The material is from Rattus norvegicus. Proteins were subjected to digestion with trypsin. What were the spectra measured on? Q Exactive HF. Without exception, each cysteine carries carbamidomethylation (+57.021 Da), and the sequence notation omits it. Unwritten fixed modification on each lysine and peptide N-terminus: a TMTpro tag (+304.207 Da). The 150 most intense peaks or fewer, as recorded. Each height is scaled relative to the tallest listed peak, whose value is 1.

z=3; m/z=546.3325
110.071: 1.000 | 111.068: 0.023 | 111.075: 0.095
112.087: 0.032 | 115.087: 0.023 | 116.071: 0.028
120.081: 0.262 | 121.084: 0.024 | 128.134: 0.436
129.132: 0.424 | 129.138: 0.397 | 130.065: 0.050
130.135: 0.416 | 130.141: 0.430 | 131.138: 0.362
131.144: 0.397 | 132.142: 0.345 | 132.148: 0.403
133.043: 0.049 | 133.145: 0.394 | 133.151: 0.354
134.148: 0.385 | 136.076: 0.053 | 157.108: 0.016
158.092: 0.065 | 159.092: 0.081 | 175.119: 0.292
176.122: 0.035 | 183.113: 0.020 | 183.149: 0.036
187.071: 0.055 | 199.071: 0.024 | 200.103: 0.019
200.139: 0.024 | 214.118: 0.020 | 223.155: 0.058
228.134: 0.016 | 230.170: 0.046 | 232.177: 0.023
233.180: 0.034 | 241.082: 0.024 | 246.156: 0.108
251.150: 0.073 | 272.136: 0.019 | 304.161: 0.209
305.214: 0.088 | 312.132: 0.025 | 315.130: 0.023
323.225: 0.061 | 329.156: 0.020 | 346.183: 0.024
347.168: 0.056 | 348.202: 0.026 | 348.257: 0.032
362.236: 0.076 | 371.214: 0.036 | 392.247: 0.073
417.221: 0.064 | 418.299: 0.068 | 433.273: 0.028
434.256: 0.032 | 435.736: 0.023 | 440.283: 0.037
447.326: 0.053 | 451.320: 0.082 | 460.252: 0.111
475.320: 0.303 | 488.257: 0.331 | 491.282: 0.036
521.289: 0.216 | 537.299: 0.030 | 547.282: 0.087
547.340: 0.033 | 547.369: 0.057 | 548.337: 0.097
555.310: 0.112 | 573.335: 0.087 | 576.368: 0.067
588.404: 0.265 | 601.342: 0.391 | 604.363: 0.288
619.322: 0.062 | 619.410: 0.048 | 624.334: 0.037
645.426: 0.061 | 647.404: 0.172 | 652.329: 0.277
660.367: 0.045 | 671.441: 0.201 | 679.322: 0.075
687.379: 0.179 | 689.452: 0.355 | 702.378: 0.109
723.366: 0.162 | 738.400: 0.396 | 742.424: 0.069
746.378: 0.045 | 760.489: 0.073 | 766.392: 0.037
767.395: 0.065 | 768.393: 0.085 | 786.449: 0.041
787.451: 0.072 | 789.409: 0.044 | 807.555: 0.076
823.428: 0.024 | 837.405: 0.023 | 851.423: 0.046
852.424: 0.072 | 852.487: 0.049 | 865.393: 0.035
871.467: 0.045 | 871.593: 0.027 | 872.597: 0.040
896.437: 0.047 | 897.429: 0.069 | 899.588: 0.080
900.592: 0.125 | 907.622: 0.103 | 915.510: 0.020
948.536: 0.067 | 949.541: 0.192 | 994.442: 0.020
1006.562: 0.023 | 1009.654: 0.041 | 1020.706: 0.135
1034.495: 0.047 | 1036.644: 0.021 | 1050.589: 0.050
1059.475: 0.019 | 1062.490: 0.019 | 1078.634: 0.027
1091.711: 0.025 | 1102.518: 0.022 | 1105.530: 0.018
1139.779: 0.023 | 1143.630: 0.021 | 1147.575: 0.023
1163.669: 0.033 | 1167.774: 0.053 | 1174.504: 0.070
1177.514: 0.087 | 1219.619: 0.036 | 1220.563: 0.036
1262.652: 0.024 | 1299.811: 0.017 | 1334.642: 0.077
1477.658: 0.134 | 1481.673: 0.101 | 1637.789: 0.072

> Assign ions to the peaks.
immonium H at 110.071, immonium H iso1 at 111.075, immonium R-NH3 at 112.087, tag reporter at 128.134, tag reporter at 129.132, tag reporter at 129.138, tag reporter at 130.135, tag reporter at 130.141, tag reporter at 131.138, tag reporter at 131.144, tag reporter at 132.142, tag reporter at 132.148, tag reporter at 133.145, tag reporter at 133.151, tag reporter at 134.148, y1-H2O at 157.108, y1-NH3 at 158.092, y1 at 175.119, y1 iso1 at 176.122, internal AAG at 200.103, y2-NH3 at 272.136, cleaved tag at 305.214, y3-NH3 at 329.156, y3 at 346.183, internal PLH at 348.202, b1 at 362.236, y4 at 417.221, a2 at 447.326, b2 at 475.320, y5 at 488.257, b3 at 588.404, y6 at 601.342, b4-H2O at 671.441, b4 at 689.452, y7 at 738.400, a6 at 871.593, b6 at 899.588, y9 at 948.536, b7 at 1036.644

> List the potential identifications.
#1 GLLTPLHLAAGNR (firm, 99%)

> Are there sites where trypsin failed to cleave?
Zero.